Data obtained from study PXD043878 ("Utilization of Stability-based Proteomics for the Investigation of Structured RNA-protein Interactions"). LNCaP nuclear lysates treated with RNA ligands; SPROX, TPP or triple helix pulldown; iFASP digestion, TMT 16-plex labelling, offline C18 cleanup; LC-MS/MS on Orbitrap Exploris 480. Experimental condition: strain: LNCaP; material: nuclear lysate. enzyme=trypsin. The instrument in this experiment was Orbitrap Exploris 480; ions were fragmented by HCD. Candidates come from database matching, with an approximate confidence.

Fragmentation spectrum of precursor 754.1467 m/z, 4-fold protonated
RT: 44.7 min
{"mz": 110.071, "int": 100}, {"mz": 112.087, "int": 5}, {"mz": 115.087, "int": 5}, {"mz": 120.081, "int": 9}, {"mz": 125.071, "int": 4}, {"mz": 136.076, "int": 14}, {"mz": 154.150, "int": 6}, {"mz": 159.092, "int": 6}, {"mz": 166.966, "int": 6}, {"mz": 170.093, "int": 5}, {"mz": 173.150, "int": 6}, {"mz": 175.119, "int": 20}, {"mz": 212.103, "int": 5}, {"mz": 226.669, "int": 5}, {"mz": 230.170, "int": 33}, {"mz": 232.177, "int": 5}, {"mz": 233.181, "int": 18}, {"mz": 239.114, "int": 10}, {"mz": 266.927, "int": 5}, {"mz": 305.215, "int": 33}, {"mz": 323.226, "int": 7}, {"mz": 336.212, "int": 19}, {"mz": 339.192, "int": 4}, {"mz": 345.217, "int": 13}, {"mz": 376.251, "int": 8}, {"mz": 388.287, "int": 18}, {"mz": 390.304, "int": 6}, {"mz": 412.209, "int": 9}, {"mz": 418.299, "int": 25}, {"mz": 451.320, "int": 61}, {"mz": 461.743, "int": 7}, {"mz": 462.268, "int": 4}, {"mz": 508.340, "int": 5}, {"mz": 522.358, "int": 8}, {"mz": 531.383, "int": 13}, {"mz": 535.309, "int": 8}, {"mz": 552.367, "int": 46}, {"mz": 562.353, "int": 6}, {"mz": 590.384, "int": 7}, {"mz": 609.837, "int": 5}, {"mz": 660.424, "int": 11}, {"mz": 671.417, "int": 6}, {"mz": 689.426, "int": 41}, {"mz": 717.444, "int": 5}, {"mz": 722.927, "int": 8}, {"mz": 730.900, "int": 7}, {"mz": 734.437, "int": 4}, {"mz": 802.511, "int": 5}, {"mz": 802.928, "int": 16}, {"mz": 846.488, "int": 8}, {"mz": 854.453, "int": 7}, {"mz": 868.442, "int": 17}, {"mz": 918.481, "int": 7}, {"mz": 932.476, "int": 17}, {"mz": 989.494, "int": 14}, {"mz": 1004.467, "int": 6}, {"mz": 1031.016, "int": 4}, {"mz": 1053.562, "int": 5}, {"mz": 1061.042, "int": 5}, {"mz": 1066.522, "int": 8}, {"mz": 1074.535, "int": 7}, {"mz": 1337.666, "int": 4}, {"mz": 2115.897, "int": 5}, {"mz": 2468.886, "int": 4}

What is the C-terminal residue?
K (lysine).

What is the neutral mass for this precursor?
Evaluating 4 × (m/z − 1.00728) gives 3012.558 Da.

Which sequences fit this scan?
1) (tmtpro)-LLEGEESRLESGMQNM(ox)SIHTK(tmtpro) (high)

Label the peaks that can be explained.
110.071 = immonium H, 112.087 = immonium R-17, 239.114 = int HT, 305.215 = whole tag, 336.212 = y3-18^2+, 345.217 = y3^2+, 390.304 = a1, 418.299 = b1, 451.320 = y1, 531.383 = b2, 552.367 = y2, 609.837 = b8^2+, 660.424 = b3, 671.417 = y3-18, 689.426 = y3, 717.444 = b4, 730.900 = b10^2+, 802.511 = y4, 802.928 = b12^2+, 846.488 = b5, 868.442 = b13^2+, 932.476 = b14^2+, 989.494 = b15^2+

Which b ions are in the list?
b1, b2, b3, b4, b5, b8, b10, b12, b13, b14 and b15.

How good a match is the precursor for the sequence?
That is an error of +2.4 ppm, since the calculated m/z is 754.1449.